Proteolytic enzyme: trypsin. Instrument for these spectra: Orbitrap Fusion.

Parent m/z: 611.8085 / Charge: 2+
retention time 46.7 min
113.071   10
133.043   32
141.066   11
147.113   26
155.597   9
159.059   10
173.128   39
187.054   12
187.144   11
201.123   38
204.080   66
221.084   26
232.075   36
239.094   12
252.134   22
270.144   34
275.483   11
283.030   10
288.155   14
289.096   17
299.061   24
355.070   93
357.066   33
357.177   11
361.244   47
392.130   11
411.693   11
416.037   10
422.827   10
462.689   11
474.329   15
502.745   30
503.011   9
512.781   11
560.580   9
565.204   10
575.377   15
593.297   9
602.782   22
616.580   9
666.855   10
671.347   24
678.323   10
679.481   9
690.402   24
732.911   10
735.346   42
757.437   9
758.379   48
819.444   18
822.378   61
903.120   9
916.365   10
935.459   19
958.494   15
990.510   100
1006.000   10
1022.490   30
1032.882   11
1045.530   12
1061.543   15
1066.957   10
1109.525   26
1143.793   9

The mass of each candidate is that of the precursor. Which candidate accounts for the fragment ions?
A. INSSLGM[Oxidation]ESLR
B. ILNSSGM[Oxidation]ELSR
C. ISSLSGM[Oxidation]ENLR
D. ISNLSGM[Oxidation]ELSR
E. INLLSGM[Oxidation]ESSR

C fits best. b and y ions matched to peaks: 1 for A, 1 for B, 9 for C, 3 for D and 1 for E.

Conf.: confident, 99%
Peak identities:
mz,ion
173.128,a2
201.123,b2
270.144,b3-H2O
288.155,b3
357.177,internal ENL
411.693,y7(2+)
502.745,y9-H2O(2+)
671.347,y6-CH4SO
678.323,y5
735.346,y6
758.379,y7-CH4SO
822.378,y7
935.459,y8
958.494,y9-CH4SO
1022.490,y9
1045.530,y10-CH4SO
1109.525,y10